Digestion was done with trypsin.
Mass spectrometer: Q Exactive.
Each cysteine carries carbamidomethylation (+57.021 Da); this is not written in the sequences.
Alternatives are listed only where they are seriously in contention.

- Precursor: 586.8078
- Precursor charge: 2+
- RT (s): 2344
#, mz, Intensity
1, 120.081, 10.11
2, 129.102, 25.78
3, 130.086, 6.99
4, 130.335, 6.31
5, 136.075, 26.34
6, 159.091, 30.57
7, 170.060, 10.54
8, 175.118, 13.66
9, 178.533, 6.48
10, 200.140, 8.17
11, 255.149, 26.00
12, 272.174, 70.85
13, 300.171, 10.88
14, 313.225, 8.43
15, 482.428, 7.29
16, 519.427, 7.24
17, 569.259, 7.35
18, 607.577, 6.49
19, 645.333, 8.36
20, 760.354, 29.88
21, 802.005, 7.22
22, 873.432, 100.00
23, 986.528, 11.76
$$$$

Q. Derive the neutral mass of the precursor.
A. Subtract 1.00728 from the m/z and multiply the result by 2: 1171.601 Da.

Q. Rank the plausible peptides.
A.
* WILDNVEGAR: 0.99

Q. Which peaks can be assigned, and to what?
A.
mz,ion
175.12,y1
645.33,y6
760.35,y7
873.43,y8
986.53,y9
300.17,b2
272.17,a2
159.09,imm(W)

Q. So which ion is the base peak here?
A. At m/z 873.432 the ion is y8, which denotes the last 8 residues (LDNVEGAR), charge 1+.

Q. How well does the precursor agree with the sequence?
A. The error is +2.1 ppm, given a calculated m/z of 586.8066.

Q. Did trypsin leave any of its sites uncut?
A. No, none.